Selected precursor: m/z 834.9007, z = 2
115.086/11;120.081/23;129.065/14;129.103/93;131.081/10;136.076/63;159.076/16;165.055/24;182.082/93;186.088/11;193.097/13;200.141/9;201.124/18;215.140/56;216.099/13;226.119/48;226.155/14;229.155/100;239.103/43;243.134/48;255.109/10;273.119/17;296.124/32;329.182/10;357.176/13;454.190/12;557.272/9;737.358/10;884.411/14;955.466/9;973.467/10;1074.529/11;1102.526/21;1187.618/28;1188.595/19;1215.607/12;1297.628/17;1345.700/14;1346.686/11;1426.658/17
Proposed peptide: IEEGGIDRTMISAGGY, near certain
Formula: C70H113N19O26S; Calculated mass: 1667.7825 Da; Matched intensity: 55%; Cleavages seen: 8 of 15; Protein: OmpA-like domain-containing protein (NITMOv2_2507, A0A0K2GD97); Location: 460-475; Precursor neutral mass: 1667.787 Da; Order taken from the database: I1-E2, G4-D7, R8-M10, S12-A13
Fragment annotation: 182.082 y1, 239.103 y2, 296.124 y3, 454.190 y5, 955.466 y9, 1297.628 y13, 1426.658 y14, 243.134 b2, 1102.526 b10, 1215.607 b11, 215.140 a2, 1074.529 a10, 129.065 AG internal, 131.081 SA-CO internal, 159.076 SA internal, 186.088 AGG internal, 201.124 IS internal, 216.099 SAG internal, 273.119 SAGG internal, 329.182 ISAG internal, 357.176 EGGI internal, 136.076 immonium Y

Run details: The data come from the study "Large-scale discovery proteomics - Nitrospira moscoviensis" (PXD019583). Sample: Nitrospira moscoviensis. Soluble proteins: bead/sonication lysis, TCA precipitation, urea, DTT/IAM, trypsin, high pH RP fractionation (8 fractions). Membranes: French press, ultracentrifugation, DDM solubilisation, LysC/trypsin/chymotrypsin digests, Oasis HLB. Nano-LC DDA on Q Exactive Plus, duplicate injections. The protein sample was treated with chymotrypsin for digestion.